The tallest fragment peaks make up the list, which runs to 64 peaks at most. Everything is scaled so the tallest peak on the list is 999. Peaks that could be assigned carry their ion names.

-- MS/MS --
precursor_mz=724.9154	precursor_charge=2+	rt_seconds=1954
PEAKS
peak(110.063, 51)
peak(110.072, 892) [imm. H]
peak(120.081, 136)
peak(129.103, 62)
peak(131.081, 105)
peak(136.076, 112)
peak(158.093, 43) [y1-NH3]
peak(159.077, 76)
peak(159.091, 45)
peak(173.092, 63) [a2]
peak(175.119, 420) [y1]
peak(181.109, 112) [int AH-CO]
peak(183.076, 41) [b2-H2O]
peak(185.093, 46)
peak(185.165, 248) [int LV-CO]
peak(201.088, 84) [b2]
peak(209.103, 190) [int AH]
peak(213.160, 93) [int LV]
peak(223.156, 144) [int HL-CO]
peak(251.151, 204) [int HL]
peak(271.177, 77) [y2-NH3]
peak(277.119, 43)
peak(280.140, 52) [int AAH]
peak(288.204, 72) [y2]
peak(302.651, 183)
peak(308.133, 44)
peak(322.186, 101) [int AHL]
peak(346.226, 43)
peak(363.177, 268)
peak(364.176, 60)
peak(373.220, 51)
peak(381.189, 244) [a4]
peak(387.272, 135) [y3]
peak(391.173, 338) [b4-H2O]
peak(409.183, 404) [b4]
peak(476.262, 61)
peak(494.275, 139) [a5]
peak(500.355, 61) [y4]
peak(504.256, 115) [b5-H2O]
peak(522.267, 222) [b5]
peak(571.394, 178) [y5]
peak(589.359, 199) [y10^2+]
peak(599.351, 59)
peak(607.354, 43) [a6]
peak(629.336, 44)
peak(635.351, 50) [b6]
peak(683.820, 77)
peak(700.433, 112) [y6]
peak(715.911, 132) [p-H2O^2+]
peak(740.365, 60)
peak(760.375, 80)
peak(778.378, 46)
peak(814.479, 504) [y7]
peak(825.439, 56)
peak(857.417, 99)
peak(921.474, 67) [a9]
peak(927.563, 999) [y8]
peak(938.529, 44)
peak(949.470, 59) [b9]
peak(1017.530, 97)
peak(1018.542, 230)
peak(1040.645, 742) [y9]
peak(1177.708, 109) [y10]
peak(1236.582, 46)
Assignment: EAAHLLNEALVIR [0.99]
PTMs: none; Calculated monoisotopic mass: 1447.8147 Da; Mass error: +1.1 ppm; Organism: Echinococcus multilocularis; Order not shown by the fragments: E1-A2

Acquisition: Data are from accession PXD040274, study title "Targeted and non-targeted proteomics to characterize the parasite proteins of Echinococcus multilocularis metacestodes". The sample originates from Echinococcus multilocularis. The sample: material: metacestode vesicle tissue; method: nanoLC C18, Q Exactive, data-dependent label-free. The protein sample was treated with trypsin for digestion. The method of fragmentation was HCD.